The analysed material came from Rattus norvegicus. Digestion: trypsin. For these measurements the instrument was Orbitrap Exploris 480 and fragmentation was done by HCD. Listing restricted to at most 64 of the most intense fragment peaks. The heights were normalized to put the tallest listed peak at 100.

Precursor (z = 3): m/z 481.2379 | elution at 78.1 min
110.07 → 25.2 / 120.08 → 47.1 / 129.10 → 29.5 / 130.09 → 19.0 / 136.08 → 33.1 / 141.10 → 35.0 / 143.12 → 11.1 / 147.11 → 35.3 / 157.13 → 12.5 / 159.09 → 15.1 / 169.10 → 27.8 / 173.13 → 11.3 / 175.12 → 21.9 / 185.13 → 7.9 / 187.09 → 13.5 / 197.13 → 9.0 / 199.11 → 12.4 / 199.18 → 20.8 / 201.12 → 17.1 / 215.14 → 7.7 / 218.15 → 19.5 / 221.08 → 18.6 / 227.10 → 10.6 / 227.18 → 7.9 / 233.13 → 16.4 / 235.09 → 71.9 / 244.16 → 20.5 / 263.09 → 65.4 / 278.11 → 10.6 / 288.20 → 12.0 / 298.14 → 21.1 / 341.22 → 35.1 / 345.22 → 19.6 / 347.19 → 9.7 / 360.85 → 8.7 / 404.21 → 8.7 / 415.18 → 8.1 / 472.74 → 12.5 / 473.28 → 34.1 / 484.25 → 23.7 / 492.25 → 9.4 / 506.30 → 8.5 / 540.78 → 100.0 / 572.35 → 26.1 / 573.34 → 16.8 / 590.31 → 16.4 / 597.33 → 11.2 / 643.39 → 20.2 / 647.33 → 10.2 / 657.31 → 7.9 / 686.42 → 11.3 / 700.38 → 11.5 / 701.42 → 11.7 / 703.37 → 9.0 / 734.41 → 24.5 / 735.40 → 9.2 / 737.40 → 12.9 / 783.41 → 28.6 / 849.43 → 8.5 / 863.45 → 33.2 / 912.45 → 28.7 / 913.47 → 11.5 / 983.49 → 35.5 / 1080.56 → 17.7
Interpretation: LC(+45.99)VPAEWIHEAK
Confidence in the match: 99%
Other possibilities: nothing close
PTMs: methylthio (MMTS) blocking on C2
Elemental formula: C65H100N16O17S2
Calculated monoisotopic mass: 1440.6894 Da
Mass error: +1.7 ppm
Share of listed intensity explained: 51%
Bond coverage: 10 of 11
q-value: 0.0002
Observed mass: 1440.692 Da
Order taken from the database: L1-C2
Peaks accounted for: y1 (147.11) | y2 (218.15) | y3 (347.19) | y4 (484.25) | y5 (597.33) | y6 (783.41) | y7 (912.45) | y8 (983.49) | y8++ (492.25) | y9 (1080.56) | y9++ (540.78) | y9+++ (360.85) | y10++ (590.31) | b2 (263.09) | y1-H2O (129.10) | y1-NH3 (130.09) | y2-NH3 (201.12) | a2 (235.09) | int(PA-CO) (141.10) | int(PA) (169.10) | int(VP) (197.13) | int(PAE) (298.14) | imm H (110.07) | imm W (159.09)